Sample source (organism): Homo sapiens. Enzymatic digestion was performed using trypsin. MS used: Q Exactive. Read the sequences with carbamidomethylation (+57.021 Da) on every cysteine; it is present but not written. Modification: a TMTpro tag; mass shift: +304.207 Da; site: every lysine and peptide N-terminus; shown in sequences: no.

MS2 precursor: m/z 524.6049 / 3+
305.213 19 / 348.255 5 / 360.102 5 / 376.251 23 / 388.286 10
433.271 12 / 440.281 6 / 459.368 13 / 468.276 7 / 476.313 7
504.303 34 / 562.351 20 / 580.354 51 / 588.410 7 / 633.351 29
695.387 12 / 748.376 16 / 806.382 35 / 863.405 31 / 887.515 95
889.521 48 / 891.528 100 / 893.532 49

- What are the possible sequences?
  {"AGAEDDEEK": 0.99}

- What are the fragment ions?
  305.213 whole tag; 348.255 a1; 360.102 EDD internal; 376.251 b1; 433.271 b2; 476.313 a3; 504.303 b3; 562.351 y2-H2O; 633.351 b4; 748.376 b5; 863.405 b6